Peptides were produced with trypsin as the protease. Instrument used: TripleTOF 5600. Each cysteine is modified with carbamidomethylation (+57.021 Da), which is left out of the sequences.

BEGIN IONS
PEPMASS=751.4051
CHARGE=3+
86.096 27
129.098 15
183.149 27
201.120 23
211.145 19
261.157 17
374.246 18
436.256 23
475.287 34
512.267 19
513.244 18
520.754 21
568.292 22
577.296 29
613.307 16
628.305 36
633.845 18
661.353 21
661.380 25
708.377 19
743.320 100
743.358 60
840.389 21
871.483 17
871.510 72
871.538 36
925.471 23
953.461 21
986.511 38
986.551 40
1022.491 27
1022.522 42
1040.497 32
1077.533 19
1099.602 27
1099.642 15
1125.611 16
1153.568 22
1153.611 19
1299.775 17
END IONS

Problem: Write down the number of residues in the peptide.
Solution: 20 residues in total.

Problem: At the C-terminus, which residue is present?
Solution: Lysine, K.

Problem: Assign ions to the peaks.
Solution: 261.157 = y2 +NK, 374.246 = y3 +L, 475.287 = y4 +T, 661.380 = y5 +W, 871.510 = y7 +PL, 436.256 = y7^2+, 1099.602 = y9 +LD, 628.305 = b6, 743.320 = b7 +D, 840.389 = b8 +P, 953.461 = b9 +L, 1040.497 = b10 +S, 520.754 = b10^2+, 1153.568 = b11 +L, 577.296 = b11^2+, 633.845 = b12^2+ +L, 1022.491 = b10-H2O, 568.292 = b11-H2O^2+, 925.471 = a9, 183.149 = int. PL-CO, 211.145 = int. PL, 86.096 = Imm-L/I

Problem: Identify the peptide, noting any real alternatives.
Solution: ATRPSDDPLSLLDPLWTLNK
Certainty: firm, 99%

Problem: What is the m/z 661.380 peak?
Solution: The peak at m/z 661.380 is y5: the last 5 residues (WTLNK), charge 1+.